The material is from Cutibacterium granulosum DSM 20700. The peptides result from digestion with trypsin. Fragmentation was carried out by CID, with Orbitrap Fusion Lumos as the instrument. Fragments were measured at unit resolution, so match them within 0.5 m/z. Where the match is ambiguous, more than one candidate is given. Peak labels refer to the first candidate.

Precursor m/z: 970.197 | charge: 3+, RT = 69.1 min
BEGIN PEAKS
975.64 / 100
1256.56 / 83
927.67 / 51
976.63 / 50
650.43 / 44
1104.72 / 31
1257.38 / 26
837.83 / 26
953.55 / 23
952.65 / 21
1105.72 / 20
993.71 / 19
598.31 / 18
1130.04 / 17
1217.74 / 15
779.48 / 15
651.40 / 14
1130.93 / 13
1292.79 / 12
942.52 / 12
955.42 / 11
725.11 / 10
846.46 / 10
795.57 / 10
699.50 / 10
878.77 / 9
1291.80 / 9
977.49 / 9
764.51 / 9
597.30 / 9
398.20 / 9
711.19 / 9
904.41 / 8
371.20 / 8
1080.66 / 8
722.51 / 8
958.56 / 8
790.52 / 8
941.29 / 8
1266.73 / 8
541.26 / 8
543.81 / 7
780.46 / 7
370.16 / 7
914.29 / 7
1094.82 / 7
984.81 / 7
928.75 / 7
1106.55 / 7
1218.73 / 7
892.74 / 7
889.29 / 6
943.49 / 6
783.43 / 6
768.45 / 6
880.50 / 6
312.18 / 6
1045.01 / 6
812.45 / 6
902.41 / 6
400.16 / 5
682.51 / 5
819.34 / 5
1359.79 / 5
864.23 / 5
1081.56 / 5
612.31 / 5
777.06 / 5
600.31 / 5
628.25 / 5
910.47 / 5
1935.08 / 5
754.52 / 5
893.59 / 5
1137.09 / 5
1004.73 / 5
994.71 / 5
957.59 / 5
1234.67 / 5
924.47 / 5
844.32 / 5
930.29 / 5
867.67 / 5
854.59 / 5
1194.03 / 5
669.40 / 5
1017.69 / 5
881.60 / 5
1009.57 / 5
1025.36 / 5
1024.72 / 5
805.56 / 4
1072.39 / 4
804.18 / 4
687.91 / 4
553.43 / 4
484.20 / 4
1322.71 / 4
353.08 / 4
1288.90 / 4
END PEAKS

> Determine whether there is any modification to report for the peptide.
No, there is none to report.

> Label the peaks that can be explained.
  312.18 y2
  553.43 y4
  650.43 y5
  779.48 y6
  975.64 y8
  1104.72 y9
  1217.74 y10
  1288.90 y11
  1359.79 y12
  1291.80 y23++
  904.41 y24+++
  880.50 b8
  993.71 b9
  1080.66 b10
  1292.79 b12
  846.46 b16++
  1130.04 b21++
  957.59 y8-H2O
  837.83 b16-H2O++ or b16-NH3++
  651.40 y5 M+1
  780.46 y6 M+1
  976.63 y8 M+1
  994.71 b9 M+1
  1081.56 b10 M+1
  1105.72 y9 M+1
  1218.73 y10 M+1

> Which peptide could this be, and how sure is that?
TPKPLTELISPDWAAALEPVEPQIHR
Probability: 99%